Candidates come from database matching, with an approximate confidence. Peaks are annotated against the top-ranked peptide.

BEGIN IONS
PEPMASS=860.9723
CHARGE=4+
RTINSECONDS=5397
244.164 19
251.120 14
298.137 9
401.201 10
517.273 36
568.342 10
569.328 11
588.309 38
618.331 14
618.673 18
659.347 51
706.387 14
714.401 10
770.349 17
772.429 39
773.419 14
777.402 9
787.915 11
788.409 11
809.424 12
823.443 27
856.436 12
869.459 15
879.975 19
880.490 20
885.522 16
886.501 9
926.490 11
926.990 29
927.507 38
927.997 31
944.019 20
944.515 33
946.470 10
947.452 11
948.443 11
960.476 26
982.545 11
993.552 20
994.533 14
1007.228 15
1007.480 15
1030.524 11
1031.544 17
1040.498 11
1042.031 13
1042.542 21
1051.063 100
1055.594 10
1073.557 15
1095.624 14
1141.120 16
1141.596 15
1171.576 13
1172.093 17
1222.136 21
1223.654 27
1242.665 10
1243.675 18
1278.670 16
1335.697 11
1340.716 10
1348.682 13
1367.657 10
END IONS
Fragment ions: 1051.063 = b18^2+; 659.347 = y9; 772.429 = y10; 588.309 = y8; 517.273 = y7; 944.515 = b16^2+ M+1; 823.443 = b14^2+; 1222.136 = b22^2+; 1042.542 = b18-NH3^2+; 944.019 = b16^2+; 993.552 = b17^2+; 879.975 = b15^2+; 885.522 = y11; 1278.670 = b23^2+; 869.459 = b7-NH3; 618.331 = int PFPLY; 994.533 = b28^3+; 706.387 = b12^2+; 569.328 = int PSTGLL; 787.915 = b13^2+; 1242.665 = y26^2+; 298.137 = int APE; 886.501 = b7
Assignment: RAPELYRAPFPLYALQVDPSTGLLIAAGGGGAAK, 0.90
PTMs: none; Monoisotopic mass: 3439.8616 Da; Error: -0.4 ppm; Intensity explained: 47%; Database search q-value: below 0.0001; Taxon: Homo sapiens; Order not shown by the fragments: R1-R7, P9-L12, P19-G22, G29-K34

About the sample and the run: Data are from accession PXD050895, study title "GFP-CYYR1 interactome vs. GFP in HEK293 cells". The biological source of the sample is Homo sapiens. Sample conditions: strain: HEK293; material: cell lysate; extract: GFP-Trap affinity pull-down. The enzyme used for digestion was trypsin. Which instrument and fragmentation? Q Exactive HF-X and HCD.